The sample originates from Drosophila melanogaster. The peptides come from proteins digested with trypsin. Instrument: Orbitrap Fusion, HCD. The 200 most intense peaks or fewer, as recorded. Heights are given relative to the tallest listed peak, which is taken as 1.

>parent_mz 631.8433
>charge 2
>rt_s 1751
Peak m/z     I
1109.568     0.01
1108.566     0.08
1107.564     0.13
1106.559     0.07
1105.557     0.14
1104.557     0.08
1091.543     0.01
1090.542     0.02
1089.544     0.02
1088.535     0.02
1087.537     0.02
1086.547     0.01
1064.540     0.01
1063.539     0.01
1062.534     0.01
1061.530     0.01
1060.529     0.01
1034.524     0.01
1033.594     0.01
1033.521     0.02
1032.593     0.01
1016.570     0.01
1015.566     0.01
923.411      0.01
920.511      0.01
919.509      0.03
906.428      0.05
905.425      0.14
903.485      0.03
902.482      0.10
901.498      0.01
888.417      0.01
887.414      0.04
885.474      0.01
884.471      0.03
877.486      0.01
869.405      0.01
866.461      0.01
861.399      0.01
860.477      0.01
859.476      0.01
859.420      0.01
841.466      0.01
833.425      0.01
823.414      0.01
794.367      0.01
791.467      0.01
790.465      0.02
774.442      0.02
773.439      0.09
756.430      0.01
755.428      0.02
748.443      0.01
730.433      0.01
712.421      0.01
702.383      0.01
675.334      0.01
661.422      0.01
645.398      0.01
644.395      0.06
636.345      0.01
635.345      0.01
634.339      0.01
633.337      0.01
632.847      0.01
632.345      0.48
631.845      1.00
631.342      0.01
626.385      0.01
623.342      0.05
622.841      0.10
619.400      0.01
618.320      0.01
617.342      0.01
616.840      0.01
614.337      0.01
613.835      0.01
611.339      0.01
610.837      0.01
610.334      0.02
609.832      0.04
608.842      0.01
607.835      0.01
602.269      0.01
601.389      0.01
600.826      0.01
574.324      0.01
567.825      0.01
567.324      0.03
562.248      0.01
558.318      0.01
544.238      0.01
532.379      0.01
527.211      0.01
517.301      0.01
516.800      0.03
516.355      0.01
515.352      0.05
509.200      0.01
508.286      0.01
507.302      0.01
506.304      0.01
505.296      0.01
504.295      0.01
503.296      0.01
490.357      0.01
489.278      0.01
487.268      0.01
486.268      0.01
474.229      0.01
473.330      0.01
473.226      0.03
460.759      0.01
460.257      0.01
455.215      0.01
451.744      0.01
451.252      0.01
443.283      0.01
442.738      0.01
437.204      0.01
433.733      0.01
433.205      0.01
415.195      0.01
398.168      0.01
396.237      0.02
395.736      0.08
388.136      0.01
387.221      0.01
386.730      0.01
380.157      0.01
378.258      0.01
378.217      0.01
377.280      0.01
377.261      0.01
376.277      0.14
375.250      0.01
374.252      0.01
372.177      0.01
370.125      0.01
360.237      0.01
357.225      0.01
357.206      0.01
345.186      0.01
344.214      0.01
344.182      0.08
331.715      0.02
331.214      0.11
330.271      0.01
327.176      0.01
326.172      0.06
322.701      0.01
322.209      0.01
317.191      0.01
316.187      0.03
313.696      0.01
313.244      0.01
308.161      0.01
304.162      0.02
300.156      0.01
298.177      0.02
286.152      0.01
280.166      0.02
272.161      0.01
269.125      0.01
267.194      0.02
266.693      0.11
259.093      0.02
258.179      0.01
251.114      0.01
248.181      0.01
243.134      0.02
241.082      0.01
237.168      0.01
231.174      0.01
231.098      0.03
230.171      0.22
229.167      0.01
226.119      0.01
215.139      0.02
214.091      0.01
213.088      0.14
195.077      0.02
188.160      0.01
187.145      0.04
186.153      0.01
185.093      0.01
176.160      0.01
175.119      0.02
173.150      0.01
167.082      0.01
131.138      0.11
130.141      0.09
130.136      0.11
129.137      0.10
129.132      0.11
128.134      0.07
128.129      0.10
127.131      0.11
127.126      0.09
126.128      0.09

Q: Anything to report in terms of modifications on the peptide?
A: Yes. What should be reported: acetylation on the N-terminus and a TMT 6/10/11-plex tag on K8.

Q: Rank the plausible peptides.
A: (+42.01)-STIEEERK(+229.16)
Confidence in the match: high, 99%
Next best: nothing close

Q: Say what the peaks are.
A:
y1: 376.277
y2: 532.379
y3: 661.422
y4: 790.465
y4^2: 395.736
y5: 919.509
y5^2: 460.257
y6: 1032.593
y6^2: 516.800
y7^2: 567.324
b2: 231.098
b3: 344.182
b4: 473.226
b5: 602.269
b7: 887.414
y2-NH3: 515.352
y3-NH3: 644.395
y4-NH3: 773.439
y4-H2O^2: 386.730
y4-NH3^2: 387.221
y5-H2O: 901.498
y5-NH3: 902.482
y5-H2O^2: 451.252
y5-NH3^2: 451.744
y6-NH3: 1015.566
y6-NH3^2: 508.286
y7-H2O^2: 558.318
b2-H2O: 213.088
b3-H2O: 326.172
b4-H2O: 455.215
b7-H2O: 869.405
a3: 316.187
a7: 859.420
precursor-H2O^2: 622.841
precursor^2: 631.845
internal TI-CO: 187.145
internal TI: 215.139
internal EE-H2O: 241.082
internal IE: 243.134
internal EE: 259.093
internal ER: 286.152
internal EEE-H2O: 370.125
internal IEE: 372.177
internal EEE: 388.136
internal EER: 415.195
internal EEER: 544.238
tag ion: 230.171
reporter ion: 126.128
reporter ion: 127.126
reporter ion: 127.131
reporter ion: 128.129
reporter ion: 128.134
reporter ion: 129.132
reporter ion: 129.137
reporter ion: 130.136
reporter ion: 130.141
reporter ion: 131.138
b2-H2O+i: 214.091
tag ion+i: 231.174
a3+i: 317.191
b3-H2O+i: 327.176
b3+i: 345.186
y1+i: 377.280
y4^2+i: 396.237
y5^2+i: 460.759
b4+i: 474.229
y2-NH3+i: 516.355
y6^2+i: 517.301
y7^2+i: 567.825
precursor-H2O^2+i: 623.342
precursor^2+i: 632.345
precursor^2+2i: 632.847
y3-NH3+i: 645.398
y4-NH3+i: 774.442
y4+i: 791.467
b7+i: 888.417
y5-NH3+i: 903.485
y5+i: 920.511
y6-NH3+i: 1016.570
y6+i: 1033.594
Looks chimeric with: (+229.16)-NVMQMHESTESSQR, charge 3, m/z 631.63; its peaks: y1 175.119, b2 443.283, b3 574.324, b4 702.383, y7 794.367, b5 833.425, y8 923.411